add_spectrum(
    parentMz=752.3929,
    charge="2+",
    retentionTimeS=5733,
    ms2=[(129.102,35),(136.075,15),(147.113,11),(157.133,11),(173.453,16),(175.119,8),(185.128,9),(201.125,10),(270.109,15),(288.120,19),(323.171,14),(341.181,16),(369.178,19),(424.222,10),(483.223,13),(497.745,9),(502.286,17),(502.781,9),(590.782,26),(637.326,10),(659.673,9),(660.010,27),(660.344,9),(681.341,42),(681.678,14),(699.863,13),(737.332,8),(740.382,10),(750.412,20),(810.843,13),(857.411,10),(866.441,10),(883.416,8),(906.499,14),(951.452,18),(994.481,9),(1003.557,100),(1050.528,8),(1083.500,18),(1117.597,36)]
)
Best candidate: EGTVNPGVLNFASAK
Match confidence: 99%
Intensity explained: 48%
Bond coverage: 7 of 14
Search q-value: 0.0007
Taxon: Enterocloster citroniae
Measured neutral mass: 1502.771 Da
Peak annotations: 1003.557 (y10) | 1117.597 (y11) | 129.102 (y1-H2O) | 750.412 (y7) | 288.120 (b3) | 369.178 (b4-H2O) | 502.286 (y10(2+)) | 270.109 (b3-H2O) | 906.499 (y9) | 483.223 (b5-H2O) | 147.113 (y1) | 637.326 (y6) | 201.125 (y2-NH3) | 737.332 (b8-NH3)

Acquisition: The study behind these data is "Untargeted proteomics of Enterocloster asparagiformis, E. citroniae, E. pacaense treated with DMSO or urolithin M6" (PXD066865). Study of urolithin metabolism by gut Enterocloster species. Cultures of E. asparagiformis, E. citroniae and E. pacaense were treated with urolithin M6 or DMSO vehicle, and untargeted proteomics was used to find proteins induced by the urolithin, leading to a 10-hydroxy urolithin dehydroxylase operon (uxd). The sample: material: cell lysate; treatment: vehicle (DMSO); time: 4 h. enzyme=trypsin. Data acquired on Orbitrap Fusion.